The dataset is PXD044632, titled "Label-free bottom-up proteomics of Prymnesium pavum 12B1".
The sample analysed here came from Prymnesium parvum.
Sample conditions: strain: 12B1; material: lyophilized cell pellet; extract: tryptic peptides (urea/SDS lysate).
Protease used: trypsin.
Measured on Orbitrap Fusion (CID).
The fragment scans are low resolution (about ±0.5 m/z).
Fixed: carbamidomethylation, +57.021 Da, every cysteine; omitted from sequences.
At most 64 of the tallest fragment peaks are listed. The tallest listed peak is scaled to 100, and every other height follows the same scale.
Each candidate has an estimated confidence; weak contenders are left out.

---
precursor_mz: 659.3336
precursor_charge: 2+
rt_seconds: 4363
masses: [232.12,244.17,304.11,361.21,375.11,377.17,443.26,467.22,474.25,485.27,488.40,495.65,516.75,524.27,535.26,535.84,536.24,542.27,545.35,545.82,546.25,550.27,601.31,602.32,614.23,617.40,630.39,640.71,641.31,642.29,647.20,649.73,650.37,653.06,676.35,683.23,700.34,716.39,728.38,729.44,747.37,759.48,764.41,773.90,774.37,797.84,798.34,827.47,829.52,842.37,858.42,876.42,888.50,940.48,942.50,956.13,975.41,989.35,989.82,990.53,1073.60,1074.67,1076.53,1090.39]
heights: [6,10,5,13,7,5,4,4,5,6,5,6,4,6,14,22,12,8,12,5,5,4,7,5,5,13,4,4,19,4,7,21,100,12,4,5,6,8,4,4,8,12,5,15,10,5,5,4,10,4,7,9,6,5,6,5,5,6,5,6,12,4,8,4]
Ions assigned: 650.37 prec-H2O 2+ | 641.31 b6-NH3 | 361.21 y3 | 545.35 y5 | 759.48 y7 | 542.27 b5-NH3 | 1076.53 y10 | 888.50 y8 | 232.12 y2 | 940.48 b9-NH3 | 975.41 y9 | 474.25 y4 | 827.47 b8-NH3 | 630.39 a6
Putative IDs: {"QLTSEVDALEGR": "99%"}
PTMs: none | Formula: C54H92N16O22 | Calculated mass: 1316.6572 Da | Cleavages seen: 8 of 11 | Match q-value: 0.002 | From protein: Uncharacterized protein (AB1Y20_000348, A0AB34K4G0) | Location: 246-257 | Taxon: Prymnesium parvum | Neutral mass: 1316.653 Da | Residues whose order the peaks leave open: Q1-L2, V6-D7, G11-R12